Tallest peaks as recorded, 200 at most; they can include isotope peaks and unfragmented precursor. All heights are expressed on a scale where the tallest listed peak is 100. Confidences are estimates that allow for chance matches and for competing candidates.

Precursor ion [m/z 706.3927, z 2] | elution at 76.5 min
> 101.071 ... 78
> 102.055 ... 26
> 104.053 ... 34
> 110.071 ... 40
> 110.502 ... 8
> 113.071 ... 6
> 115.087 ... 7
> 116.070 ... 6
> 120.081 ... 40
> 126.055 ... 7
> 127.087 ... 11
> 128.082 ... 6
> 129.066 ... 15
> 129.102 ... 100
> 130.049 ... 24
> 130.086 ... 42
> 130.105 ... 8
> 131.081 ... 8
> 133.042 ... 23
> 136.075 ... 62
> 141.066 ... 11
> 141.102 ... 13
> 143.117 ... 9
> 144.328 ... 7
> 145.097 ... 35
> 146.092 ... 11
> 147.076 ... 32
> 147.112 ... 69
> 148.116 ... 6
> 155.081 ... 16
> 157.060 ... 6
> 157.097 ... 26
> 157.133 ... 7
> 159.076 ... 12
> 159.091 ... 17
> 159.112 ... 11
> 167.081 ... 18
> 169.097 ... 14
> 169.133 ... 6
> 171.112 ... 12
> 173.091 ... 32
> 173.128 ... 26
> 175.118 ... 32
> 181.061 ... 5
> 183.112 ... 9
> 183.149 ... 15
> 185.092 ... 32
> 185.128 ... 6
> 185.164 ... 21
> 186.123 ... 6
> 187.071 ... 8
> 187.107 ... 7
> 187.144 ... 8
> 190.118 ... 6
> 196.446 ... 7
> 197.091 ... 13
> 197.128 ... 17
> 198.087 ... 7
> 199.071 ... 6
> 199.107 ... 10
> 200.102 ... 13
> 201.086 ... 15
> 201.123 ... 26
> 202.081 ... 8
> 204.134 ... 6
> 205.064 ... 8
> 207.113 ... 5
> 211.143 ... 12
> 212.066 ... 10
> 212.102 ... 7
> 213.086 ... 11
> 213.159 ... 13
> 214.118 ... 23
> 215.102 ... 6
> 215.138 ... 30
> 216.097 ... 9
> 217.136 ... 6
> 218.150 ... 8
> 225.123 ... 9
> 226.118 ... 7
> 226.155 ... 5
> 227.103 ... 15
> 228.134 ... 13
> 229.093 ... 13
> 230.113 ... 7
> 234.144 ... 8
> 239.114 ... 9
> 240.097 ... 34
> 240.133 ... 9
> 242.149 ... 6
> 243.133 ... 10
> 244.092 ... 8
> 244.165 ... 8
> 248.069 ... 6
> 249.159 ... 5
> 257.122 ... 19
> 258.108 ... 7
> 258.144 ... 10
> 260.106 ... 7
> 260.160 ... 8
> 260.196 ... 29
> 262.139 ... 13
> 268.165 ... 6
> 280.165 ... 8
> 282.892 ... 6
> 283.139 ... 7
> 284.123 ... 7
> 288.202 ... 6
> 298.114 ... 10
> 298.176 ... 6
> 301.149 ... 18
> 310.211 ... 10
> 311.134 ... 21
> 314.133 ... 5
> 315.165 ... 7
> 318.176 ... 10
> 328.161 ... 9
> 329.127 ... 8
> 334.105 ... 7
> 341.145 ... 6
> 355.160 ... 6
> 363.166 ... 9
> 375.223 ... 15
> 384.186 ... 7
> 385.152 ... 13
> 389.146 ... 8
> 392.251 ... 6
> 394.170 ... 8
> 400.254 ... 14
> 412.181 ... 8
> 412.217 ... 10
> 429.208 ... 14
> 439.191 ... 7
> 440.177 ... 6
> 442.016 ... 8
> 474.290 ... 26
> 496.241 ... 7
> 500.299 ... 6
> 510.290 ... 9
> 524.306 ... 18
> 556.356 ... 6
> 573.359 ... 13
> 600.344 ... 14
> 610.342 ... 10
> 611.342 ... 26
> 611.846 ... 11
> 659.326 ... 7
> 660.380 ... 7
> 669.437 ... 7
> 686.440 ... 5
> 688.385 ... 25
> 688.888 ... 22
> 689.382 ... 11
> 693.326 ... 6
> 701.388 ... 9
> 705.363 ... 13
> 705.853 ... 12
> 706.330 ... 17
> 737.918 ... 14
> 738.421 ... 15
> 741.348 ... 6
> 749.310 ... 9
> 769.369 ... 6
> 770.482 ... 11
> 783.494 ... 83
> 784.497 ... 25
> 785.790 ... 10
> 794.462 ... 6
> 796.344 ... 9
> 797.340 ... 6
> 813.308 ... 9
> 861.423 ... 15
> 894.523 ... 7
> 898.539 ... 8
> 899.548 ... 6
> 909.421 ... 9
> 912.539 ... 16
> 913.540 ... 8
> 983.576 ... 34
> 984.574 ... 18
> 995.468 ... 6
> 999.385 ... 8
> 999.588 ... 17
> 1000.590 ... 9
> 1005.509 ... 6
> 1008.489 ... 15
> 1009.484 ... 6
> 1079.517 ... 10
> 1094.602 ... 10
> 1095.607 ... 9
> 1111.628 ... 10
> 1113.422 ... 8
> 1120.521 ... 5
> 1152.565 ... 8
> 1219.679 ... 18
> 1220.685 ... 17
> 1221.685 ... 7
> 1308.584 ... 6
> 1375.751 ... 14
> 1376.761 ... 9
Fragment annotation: 101.071 (immonium Q), 102.055 (immonium E), 129.102 (y1-H2O), 130.086 (y1-NH3), 130.105 (y1-H2O M+1), 145.097 (a2), 147.112 (y1), 148.116 (y1 M+1), 155.081 (b2-H2O), 173.091 (b2), 260.196 (y2), 283.139 (b3-H2O), 284.123 (b3-NH3), 301.149 (b3), 310.211 (internal-PLV), 328.161 (internal-AQQ), 375.223 (y3), 392.251 (y7^2), 412.181 (b4-NH3), 429.208 (b4), 474.290 (y4), 524.306 (internal-PLVVD), 573.359 (y5), 611.342 (y11-H2O^2), 611.846 (y11-H2O^2 M+1), 686.440 (y6), 783.494 (y7), 784.497 (y7 M+1), 894.523 (y8-H2O), 912.539 (y8), 913.540 (y8 M+1), 983.576 (y9), 984.574 (y9 M+1), 1094.602 (y10-NH3), 1095.607 (y10-NH3 M+1), 1111.628 (y10)
Candidates, best first:
- TAQQAEPLVVDLK [99%]
PTMs: none
Calculated monoisotopic mass: 1410.7718 Da
Precursor error: -0.7 ppm
Protein's organism: Sparus aurata
Neutral mass: 1410.771 Da

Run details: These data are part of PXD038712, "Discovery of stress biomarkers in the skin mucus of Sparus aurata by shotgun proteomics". Origin (species): Sparus aurata. Conditions of this sample: material: skin mucus; treatment: hypoxia. Protein digestion was performed with trypsin. Note that the instrument was Q Exactive.